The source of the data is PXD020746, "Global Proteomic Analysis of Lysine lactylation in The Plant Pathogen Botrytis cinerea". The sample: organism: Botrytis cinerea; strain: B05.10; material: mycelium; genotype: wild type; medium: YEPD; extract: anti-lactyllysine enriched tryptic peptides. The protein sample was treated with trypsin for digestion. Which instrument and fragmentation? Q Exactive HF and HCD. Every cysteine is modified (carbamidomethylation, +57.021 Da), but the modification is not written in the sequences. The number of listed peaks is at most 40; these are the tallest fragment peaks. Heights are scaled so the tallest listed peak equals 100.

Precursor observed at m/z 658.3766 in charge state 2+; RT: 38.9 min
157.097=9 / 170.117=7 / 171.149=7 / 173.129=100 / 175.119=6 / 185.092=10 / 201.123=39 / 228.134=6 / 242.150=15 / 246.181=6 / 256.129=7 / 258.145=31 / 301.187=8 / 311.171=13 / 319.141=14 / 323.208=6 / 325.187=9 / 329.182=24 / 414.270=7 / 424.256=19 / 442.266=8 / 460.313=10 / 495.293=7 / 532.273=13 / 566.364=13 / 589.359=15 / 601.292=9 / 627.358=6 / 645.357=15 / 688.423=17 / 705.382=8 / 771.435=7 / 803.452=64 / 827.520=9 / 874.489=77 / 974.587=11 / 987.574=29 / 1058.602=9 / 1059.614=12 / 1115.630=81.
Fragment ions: 246.181 -> y2; 460.313 -> y3; 589.359 -> y4; 688.423 -> y5; 803.452 -> y6; 874.489 -> y7; 987.574 -> y8; 1058.602 -> y9; 1115.630 -> y10; 201.123 -> b2; 258.145 -> b3; 329.182 -> b4; 442.266 -> b5; 311.171 -> b4-18; 424.256 -> b5-18; 495.293 -> b6-18; 173.129 -> a2; 301.187 -> a4; 414.270 -> a5; 157.097 -> VG internal; 228.134 -> VGA internal; 242.150 -> GAL internal
Sequence: TVGALADVEK[hydroxyisobutyryl]VK
Confidence: 90%
PTMs: hydroxyisobutyrylation on K10
Molecular formula: C58H102N14O20
Error: -0.6 ppm
Matched intensity: 78%
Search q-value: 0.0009
Residues the ladder does not order: T1-V2, V11-K12